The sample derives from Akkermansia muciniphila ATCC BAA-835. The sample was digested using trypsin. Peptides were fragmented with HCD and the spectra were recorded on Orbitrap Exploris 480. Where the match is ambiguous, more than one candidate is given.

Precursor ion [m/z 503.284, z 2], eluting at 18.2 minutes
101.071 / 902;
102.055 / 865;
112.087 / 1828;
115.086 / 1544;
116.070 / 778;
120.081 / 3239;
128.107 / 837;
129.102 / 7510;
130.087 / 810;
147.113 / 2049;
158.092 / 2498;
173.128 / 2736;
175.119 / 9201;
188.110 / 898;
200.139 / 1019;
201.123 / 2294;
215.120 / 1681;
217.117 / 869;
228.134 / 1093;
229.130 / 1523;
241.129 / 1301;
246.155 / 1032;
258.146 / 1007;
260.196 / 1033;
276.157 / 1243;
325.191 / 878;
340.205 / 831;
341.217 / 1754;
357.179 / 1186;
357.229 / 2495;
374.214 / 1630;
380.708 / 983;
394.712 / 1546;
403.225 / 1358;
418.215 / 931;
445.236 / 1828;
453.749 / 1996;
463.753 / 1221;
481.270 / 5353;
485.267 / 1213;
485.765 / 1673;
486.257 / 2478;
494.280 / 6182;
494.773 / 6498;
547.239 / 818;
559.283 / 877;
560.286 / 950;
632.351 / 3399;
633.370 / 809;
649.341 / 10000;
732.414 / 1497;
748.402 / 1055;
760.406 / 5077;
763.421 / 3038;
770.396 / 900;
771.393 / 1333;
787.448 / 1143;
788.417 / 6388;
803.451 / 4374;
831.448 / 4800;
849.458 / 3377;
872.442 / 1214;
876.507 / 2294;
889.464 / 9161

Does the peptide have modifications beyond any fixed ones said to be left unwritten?
Modifications to report: none.

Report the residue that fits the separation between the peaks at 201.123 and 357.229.
A difference of 156.106 is observed; it matches arginine (R), residue mass 156.101.

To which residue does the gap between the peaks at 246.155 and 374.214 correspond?
The gap is 128.059, which matches glutamine (Q), residue mass 128.059.

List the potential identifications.
VTRFQQAR
Confidence: confident
Other possibilities: none

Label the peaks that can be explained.
101.071 imm. Q, 112.087 imm. R-NH3, 120.081 imm. F, 158.092 y1-NH3, 173.128 a2, 175.119 y1, 201.123 b2, 229.130 y2-NH3, 246.155 y2, 357.229 b3, 374.214 y3, 380.708 b6^2, 394.712 y6-NH3^2, 403.225 y6^2, 445.236 y7-NH3^2, 453.749 y7^2, 494.280 precursor-H2O^2, 494.773 precursor-NH3^2, 632.351 b5, 649.341 y5, 732.414 a6, 760.406 b6, 788.417 y6-NH3, 803.451 a7, 831.448 b7, 889.464 y7-NH3

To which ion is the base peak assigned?
Identity of m/z 649.341: y5 - the last 5 residues (FQQAR), charge 1+.

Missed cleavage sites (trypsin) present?
The enzyme failed to cut after R3, giving a count of 1.